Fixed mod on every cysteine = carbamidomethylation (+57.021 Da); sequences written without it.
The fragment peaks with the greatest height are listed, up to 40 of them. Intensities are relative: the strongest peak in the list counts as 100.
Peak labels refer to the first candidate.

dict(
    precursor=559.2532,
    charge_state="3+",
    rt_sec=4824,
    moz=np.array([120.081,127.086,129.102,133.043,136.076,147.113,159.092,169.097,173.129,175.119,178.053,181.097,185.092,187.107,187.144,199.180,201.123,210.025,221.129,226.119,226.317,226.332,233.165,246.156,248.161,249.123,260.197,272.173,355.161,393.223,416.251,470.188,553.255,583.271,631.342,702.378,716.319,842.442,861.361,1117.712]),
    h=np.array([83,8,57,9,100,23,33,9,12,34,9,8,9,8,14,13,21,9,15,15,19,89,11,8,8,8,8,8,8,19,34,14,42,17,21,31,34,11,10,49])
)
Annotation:
* 175.119 = y1
* 246.156 = y2
* 393.223 = y3
* 553.255 = y4
* 716.319 = y5
* 470.188 = b4
* 583.271 = b5
* 861.361 = b7
* 185.092 = a2
* 355.161 = PQE internal
* 120.081 = immonium F
* 133.043 = immonium C(cam)
* 136.076 = immonium Y
ID: DPQELYDVYCFAR
How sure: 0.99
Modifications: only the fixed ones
Precursor error: +1.8 ppm
Backbone bonds with an ion: 8 of 12
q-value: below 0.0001
Protein match: Neurocan core protein (Ncan, P55067)
Protein positions: 243-255
Measured neutral mass: 1674.738 Da
Residues the ladder does not order: D1-E4, Y6-D7

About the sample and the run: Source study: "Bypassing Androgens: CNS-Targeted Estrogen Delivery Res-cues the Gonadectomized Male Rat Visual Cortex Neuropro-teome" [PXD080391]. The sample is from Rattus norvegicus. Sample conditions: strain: Brown Norway; material: visual cortex. The peptides result from digestion with trypsin. For these measurements the instrument was Orbitrap Exploris 480.